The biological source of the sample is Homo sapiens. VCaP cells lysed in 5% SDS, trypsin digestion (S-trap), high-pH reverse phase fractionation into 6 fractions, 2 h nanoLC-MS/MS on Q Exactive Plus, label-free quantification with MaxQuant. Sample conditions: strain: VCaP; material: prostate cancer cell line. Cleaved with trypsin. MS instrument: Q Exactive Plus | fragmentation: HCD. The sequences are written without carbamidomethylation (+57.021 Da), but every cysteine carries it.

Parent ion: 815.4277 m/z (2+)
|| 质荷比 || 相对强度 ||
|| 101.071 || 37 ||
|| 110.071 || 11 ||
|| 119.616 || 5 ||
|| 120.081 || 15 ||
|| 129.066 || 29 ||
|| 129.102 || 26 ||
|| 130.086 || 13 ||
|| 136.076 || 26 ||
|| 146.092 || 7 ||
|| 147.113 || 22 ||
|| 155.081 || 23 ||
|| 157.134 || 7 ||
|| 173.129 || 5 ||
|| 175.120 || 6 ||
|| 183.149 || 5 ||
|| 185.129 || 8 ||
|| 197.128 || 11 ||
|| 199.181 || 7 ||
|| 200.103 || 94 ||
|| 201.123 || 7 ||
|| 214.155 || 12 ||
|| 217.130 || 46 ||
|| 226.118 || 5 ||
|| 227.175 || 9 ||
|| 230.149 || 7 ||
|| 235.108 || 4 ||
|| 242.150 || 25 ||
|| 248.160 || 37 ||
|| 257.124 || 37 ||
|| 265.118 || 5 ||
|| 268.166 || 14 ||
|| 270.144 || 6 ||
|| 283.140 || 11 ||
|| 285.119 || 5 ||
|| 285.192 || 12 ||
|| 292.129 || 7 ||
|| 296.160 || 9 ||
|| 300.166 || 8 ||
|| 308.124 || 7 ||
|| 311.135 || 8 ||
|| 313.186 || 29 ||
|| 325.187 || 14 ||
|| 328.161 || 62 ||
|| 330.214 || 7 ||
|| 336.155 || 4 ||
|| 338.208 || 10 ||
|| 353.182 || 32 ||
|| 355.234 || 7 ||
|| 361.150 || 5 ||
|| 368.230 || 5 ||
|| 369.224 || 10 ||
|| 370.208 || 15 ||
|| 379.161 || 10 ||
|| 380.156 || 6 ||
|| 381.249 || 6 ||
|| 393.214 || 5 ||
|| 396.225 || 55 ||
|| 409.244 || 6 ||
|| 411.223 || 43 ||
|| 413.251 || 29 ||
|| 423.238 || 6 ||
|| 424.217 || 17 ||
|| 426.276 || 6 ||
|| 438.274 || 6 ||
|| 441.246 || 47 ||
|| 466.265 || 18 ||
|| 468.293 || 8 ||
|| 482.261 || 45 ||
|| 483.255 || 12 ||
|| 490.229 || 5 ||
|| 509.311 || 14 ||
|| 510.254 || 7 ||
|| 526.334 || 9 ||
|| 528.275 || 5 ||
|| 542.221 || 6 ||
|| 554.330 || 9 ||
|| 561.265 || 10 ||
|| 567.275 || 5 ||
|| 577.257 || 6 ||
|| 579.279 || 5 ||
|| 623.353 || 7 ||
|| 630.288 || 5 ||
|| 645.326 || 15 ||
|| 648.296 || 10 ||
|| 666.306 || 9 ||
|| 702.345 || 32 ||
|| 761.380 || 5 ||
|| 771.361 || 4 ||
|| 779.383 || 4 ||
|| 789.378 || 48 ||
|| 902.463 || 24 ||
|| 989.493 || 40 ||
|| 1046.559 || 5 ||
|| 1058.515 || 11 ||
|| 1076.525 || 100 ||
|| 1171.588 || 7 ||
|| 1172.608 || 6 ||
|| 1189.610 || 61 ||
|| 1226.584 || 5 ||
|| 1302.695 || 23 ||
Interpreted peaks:
- 101.071: a2
- 129.066: b2
- 129.102: y1-H2O
- 130.086: y1-NH3
- 136.076: imm Y
- 147.113: y1
- 173.129: internal LS-CO
- 199.181: internal LL-CO
- 200.103: b3
- 201.123: internal LS
- 214.155: internal QL-CO
- 227.175: internal LL
- 230.149: y2-H2O
- 235.108: internal YA
- 242.150: internal QL
- 248.160: y2
- 257.124: internal GAQ
- 265.118: internal YT
- 292.129: internal GYA
- 300.166: a4
- 308.124: internal SGY
- 311.135: b4-NH3
- 313.186: internal AQL
- 328.161: b4
- 336.155: internal AYT
- 355.234: internal QLL
- 370.208: internal GAQL
- 379.161: internal SGYA
- 393.214: y3-H2O
- 411.223: y3
- 413.251: a5
- 423.238: b5-H2O
- 424.217: b5-NH3
- 441.246: b5
- 482.261: y4
- 526.334: a6
- 554.330: b6
- 623.353: b7-H2O
- 645.326: y5
- 702.345: y6
- 771.361: y7-H2O
- 789.378: y7
- 902.463: y8
- 989.493: y9
- 1058.515: y10-H2O
- 1076.525: y10
- 1189.610: y11
- 1302.695: y12
Best match: AGAQLLSSLSGYAYTK (99%)
Modifications: none
Elemental formula: C73H116N18O24
Monoisotopic mass: 1628.8410 Da
Share of listed intensity explained: 68%
Backbone bonds with an ion: 14 of 15
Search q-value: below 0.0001
Protein match: Protein DOP1B (DOP1B, Q9Y3R5)
Location: 1950-1965
Species: Homo sapiens
Observed mass: 1628.841 Da
Stretches of unproven order: A1-G2